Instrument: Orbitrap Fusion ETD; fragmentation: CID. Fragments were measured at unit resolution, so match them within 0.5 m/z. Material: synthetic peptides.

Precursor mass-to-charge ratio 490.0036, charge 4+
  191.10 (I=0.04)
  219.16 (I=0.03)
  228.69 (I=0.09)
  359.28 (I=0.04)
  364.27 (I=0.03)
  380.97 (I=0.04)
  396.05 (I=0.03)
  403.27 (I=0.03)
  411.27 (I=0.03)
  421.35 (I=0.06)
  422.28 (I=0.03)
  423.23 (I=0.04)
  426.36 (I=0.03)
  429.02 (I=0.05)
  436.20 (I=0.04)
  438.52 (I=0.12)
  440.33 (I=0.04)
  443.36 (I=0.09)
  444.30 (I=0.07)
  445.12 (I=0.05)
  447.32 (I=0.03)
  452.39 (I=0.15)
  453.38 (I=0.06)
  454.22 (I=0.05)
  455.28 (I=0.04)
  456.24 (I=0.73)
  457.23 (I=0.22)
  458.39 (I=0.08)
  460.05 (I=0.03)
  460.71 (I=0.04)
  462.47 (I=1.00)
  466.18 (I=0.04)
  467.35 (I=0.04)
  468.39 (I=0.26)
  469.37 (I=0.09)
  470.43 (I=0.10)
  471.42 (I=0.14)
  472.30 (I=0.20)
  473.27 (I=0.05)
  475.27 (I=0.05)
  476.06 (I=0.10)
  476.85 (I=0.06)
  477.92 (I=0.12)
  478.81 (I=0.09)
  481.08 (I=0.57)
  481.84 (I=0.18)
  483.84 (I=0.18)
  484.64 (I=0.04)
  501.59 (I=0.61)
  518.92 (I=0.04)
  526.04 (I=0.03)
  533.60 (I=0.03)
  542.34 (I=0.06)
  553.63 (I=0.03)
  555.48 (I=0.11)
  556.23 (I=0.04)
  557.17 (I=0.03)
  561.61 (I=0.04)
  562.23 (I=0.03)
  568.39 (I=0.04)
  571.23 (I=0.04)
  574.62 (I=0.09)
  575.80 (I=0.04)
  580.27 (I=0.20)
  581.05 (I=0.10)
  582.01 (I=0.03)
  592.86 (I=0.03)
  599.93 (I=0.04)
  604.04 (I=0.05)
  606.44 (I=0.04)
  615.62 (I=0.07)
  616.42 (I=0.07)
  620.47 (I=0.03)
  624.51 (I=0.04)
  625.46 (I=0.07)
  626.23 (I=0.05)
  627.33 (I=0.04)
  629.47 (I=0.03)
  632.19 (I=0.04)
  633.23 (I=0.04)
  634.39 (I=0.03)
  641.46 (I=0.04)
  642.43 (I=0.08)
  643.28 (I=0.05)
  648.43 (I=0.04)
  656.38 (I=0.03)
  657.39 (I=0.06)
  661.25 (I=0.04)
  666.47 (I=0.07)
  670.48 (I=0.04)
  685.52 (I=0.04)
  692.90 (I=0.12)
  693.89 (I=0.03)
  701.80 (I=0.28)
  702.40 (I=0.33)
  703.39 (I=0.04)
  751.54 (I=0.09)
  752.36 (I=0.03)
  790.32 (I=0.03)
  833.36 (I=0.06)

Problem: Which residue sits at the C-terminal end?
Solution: Arginine (R)

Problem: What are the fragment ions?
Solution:
| m/z | ion |
|---|---|
| 359.28 | y3 |
| 456.24 | y4 |
| 228.69 | y4^2 |
| 555.48 | y5 |
| 462.47 | y9^2 |
| 574.62 | y17^3 |
| 701.80 | b14^2 |
| 468.39 | b14^3 |
| 751.54 | b15^2 |
| 501.59 | b15^3 |
| 692.90 | b14-18^2 |
| 457.23 | y4 iso1 |

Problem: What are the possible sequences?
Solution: HVSPNHSSSTPVTAVPPSR
Reliability: very high, 99%
Other candidates: nothing close